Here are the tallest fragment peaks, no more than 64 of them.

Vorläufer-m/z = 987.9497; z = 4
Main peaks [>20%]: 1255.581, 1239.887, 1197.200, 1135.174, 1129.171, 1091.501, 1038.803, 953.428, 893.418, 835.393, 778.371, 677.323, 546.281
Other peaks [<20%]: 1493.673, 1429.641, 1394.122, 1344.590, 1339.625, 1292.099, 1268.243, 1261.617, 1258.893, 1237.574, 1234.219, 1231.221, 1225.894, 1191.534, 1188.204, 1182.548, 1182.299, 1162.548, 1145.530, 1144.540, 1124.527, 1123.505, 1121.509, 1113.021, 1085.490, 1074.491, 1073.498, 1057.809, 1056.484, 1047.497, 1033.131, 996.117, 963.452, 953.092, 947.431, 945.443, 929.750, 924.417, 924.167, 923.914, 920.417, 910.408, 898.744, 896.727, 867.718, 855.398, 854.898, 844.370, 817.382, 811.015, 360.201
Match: VSAPPGSSAQQNMPPQMMGGPIQASAEVAQQGTMWQGR and a calcium ion in place of two protons (+37.947 Da), position not fixed by the fragments
Match confidence: weak
What each peak is:
360.201,y3
546.281,y4
677.323,y5
778.371,y6
817.382,y7-H2O
835.393,y7
945.443,y8-H2O
963.452,y8
1073.498,y9-H2O
1074.491,y9-NH3
1091.501,y9
1144.540,y10-H2O
1145.530,y10-NH3
1162.548,y10
1237.574,b13-H2O
1255.581,b13
1261.617,y11

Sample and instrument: Organism: Mus musculus. The digesting enzyme was trypsin. The mass spectrometer used was Orbitrap Fusion Lumos, with CID as the fragmentation method.